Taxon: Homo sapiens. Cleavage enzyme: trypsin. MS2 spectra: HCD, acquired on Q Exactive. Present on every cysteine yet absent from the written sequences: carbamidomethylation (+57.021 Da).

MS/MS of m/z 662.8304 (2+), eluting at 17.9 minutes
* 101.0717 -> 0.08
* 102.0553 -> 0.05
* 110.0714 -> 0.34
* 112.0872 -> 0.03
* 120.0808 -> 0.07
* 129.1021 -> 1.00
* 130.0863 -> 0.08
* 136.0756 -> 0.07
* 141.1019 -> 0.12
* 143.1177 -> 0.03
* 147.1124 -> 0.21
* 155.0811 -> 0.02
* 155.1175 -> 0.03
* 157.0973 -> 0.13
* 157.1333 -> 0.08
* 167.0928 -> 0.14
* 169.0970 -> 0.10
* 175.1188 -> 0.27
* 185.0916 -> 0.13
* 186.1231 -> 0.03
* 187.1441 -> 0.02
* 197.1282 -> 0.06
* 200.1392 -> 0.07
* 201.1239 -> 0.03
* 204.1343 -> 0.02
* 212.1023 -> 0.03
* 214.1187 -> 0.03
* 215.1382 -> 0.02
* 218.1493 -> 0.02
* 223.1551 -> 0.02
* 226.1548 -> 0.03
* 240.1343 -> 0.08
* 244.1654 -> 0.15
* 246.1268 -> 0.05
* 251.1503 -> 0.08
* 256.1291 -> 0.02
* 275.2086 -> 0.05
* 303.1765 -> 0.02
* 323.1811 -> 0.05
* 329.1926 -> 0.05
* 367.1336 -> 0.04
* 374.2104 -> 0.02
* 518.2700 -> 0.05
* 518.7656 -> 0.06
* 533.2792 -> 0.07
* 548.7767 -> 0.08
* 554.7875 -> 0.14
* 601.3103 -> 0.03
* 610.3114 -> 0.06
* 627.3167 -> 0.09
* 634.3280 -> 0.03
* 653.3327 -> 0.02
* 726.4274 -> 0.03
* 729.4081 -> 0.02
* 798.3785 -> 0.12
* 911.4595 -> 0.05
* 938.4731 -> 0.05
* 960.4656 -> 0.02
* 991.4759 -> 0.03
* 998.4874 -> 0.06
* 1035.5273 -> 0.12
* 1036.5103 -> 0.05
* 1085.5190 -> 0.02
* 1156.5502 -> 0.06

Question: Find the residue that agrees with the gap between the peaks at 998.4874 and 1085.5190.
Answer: They sit 87.0316 apart, and that matches serine (S) (residue mass 87.0320).

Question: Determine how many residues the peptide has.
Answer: Residues: 13.

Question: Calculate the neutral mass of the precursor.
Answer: It is 1323.646 Da, since (m/z − 1.00728) × 2 gives that value.

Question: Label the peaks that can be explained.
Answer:
* 101.0717 = immonium Q
* 102.0553 = immonium E
* 110.0714 = immonium H
* 112.0872 = immonium R-NH3
* 141.1019 = a2
* 169.0970 = b2
* 175.1188 = y1
* 240.1343 = b3
* 256.1291 = PAS internal
* 303.1765 = y3
* 627.3167 = y12(2+)
* 798.3785 = y7
* 911.4595 = y8
* 998.4874 = y9
* 1085.5190 = y10
* 1156.5502 = y11

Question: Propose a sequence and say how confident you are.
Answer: APASSLHTQEAGR
Confidence: 0.90

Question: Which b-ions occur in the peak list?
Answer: b2 and b3.

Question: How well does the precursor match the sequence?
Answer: The theoretical value, m/z 662.8338, yields a relative error of -5.2 ppm.

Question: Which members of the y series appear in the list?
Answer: y1, y3, y7, y8, y9, y10, y11 and y12.